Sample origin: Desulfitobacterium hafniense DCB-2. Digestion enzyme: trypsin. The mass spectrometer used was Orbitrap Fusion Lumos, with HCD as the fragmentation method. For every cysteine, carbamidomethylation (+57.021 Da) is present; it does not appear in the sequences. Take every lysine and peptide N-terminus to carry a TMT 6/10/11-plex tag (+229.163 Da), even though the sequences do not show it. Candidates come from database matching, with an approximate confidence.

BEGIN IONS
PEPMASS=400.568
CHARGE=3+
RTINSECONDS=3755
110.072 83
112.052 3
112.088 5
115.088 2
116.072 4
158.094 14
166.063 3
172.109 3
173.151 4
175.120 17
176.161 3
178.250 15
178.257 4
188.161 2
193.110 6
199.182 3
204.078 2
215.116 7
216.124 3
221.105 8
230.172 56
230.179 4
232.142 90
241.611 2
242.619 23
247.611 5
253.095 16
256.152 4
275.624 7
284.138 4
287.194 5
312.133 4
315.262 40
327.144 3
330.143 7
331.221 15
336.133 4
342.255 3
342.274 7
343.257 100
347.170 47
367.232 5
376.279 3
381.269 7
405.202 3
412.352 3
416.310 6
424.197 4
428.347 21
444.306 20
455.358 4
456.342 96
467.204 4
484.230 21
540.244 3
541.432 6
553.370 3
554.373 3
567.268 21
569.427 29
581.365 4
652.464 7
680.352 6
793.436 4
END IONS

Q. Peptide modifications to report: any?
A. Yes, this peptide has oxidation on M4.

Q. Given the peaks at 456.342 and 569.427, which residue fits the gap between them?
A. The match is leucine or isoleucine (L/I): gap 113.085, residue mass 113.084.

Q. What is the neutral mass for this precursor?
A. Applying (m/z − 1.00728) × 3 yields 1198.682 Da.

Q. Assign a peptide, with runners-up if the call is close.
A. IILM[Oxidation]HDGR - almost certain

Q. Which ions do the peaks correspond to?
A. y(1) 175.12; y(2) 232.14; y(3) 347.17; y(4) 484.23; y(4)²⁺ 242.62; b(1) 343.26; b(2) 456.34; b(3) 569.43; y(1)-NH3 158.09; y(2)-NH3 215.12; y(3)-NH3 330.14; y(4)-NH3 467.20; y(5)-CH4SO 567.27; y(6)-CH4SO 680.35; y(7)-CH4SO 793.44; b(4)-CH4SO 652.46; a(1) 315.26; a(2) 428.35; a(3) 541.43; int(HD) 253.10; immonium H 110.07; immonium R-NH3 112.09; tag ion 230.17

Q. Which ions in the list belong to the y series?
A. y1, y2, y3 and y4.

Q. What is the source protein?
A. ABC transporter related (Dhaf_0504, B8FU22), residues 195 to 202.